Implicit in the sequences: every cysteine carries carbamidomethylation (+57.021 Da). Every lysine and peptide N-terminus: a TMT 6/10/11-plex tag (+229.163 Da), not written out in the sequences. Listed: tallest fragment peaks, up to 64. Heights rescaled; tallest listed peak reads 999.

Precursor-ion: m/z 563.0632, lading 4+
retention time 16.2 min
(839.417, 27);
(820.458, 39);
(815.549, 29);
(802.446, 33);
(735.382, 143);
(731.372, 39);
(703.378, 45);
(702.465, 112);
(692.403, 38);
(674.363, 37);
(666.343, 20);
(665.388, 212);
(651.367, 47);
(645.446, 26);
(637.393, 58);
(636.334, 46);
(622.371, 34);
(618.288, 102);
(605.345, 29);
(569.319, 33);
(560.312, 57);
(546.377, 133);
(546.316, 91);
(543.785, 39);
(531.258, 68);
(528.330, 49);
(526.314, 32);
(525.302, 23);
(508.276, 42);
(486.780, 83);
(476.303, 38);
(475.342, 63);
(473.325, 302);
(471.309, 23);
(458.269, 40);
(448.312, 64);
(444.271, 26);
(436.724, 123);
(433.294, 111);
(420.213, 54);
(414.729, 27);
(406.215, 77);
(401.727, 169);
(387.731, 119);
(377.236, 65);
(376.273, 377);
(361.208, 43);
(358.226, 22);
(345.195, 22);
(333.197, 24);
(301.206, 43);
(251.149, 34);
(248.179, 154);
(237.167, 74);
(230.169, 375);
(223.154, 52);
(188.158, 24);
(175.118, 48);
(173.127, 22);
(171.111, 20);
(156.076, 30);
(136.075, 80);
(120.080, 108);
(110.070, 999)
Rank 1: QLGHHIGFLSVQDDPK
Reliability: 0.99
PTMs: only the fixed ones; Precursor error: -5.9 ppm; Explained intensity: 57%; Bonds covered: 11 of 15; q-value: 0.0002; Precursor neutral mass: 2248.224 Da
Explained peaks:
- y1, 376.273
- y2, 473.325
- y2^2+, 237.167
- y4, 703.378
- b1, 358.226
- b2, 471.309
- b3, 528.330
- b4, 665.388
- b4^2+, 333.197
- b5, 802.446
- b5^2+, 401.727
- b6^2+, 458.269
- b7^2+, 486.780
- b8^2+, 560.312
- b10-H2O^2+, 651.367
- a4, 637.393
- internal LG, 171.111
- internal HI-CO, 223.154
- internal HI, 251.149
- Imm-H, 110.070
- Imm-F, 120.080
- cleaved tag, 230.169

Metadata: Proteins were subjected to digestion with trypsin. Fragmentation was done with HCD.